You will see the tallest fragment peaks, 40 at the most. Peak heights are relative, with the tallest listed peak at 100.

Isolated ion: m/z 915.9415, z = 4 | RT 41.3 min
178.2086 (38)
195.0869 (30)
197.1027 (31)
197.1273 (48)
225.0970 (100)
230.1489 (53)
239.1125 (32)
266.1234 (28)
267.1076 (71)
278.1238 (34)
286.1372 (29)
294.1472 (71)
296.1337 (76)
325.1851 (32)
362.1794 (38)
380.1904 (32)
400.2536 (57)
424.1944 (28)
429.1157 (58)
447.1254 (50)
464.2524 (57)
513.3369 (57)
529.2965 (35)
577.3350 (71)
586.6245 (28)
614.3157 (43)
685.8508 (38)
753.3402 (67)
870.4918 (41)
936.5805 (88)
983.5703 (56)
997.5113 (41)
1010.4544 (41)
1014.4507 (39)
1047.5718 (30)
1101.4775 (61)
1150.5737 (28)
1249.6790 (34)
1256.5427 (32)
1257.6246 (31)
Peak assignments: 239.1125: a2, 267.1076: b2, 362.1794: b3-H2O, 380.1904: b3, 614.3157: b16 3+, 685.8508: b12 2+, 753.3402: y6, 1014.4507: y8, 1101.4775: y9, 1150.5737: b20-NH3 2+, 1257.6246: b11
Likeliest peptide: HEIKPGDFGYIIYLHGIIYSNESNFSNEFEK, strong
Modifications: none
Cleavages seen: 8 of 30
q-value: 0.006
Neutral mass: 3659.737 Da
Order not shown by the fragments: H1-E2, K4-I11, Y13-G16, I17-E22, N24-F25, S26-K31

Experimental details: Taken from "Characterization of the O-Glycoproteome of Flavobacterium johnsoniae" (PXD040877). The biological source of the sample is Flavobacterium johnsoniae UW101. Conditions of this sample: strain: UW101; material: soluble fraction; extract: SDS-PAGE gel bands, trypsin digest. Proteins were cut into peptides with trypsin. The peptides were measured on Orbitrap Fusion Lumos.